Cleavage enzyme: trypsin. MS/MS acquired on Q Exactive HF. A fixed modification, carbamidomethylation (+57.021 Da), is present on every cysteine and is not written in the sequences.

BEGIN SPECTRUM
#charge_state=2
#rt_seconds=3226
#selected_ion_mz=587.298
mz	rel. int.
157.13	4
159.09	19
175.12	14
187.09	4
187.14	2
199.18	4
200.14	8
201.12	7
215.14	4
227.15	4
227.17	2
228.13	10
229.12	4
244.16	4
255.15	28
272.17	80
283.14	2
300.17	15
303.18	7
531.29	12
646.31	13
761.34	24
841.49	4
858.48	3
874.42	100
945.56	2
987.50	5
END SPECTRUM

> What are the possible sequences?
WILDN[+0.9840]VEGAR
Match confidence: very strong

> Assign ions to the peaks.
159.09,imm. W
175.12,y1
199.18,int(IL-CO)
201.12,int(LD-CO)
227.17,int(IL)
229.12,int(LD)
272.17,a2
300.17,b2
303.18,y3
531.29,y5
646.31,y6
761.34,y7
874.42,y8
987.50,y9

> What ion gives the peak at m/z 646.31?
Assignment for m/z 646.31: y6, i.e. the last 6 residues (NVEGAR), charge 1+.

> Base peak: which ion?
The ion observed at m/z 874.42 is y8. It represents the last 8 residues (LDNVEGAR), charge 1+.

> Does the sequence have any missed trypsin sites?
No missed cleavages.